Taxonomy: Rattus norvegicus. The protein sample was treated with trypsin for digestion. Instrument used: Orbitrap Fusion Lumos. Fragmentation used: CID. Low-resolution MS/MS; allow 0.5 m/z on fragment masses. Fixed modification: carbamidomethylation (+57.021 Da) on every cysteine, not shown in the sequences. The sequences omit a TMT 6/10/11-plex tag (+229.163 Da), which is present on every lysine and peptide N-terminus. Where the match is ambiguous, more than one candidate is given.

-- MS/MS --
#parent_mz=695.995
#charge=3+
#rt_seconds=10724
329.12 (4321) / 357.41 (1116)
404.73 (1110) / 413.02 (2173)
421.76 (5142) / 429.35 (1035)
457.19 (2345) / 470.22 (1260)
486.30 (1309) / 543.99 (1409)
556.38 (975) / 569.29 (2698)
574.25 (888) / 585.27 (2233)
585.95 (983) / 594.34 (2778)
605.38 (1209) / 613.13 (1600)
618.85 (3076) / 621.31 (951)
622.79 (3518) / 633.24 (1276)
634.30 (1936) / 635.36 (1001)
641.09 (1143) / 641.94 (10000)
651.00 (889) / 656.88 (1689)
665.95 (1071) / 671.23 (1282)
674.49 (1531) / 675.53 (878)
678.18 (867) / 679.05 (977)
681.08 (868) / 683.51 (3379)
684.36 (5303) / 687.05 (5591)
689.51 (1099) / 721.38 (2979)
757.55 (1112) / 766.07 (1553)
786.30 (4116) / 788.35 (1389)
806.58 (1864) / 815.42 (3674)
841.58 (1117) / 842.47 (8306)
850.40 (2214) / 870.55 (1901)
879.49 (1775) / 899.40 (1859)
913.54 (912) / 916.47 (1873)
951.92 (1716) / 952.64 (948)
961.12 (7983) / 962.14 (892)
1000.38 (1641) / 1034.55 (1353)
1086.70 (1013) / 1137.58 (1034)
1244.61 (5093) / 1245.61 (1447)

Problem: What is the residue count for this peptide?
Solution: Its length is 16 residues.

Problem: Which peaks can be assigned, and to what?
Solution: 329.12 [y2 +YM(ox)]; 457.19 [y3 +Q]; 556.38 [y4 +V]; 671.23 [y5 +D]; 786.30 [y6 +D]; 899.40 [y7 +L]; 1000.38 [y8 +T]; 1244.61 [y10 +PF]; 429.35 [b2 +QA]; 486.30 [b3 +G]; 842.47 [b6 +NNQ]; 421.76 [b6++]; 1086.70 [b8 +PF]; 543.99 [b8++]; 594.34 [b9++ +T]; 651.00 [b10++ +L]; 766.07 [b12++ +DD]; 815.42 [b13++ +V]; 879.49 [b14++ +Q]; 961.12 [b15++ +Y]; 585.27 [b9-H2O++]; 641.94 [b10-H2O++]; 806.58 [b13-H2O++]; 870.55 [b14-H2O++]; 1245.61 [y10 iso1]

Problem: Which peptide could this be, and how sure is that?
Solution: QAGNNQPFTLDDVQYM(ox) (0.99)

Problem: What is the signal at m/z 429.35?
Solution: The signal at m/z 429.35 corresponds to b2, namely the first 2 residues (QA), charge 1+.

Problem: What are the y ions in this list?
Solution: y2, y3, y4, y5, y6, y7, y8 and y10.

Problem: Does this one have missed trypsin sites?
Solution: Zero missed sites.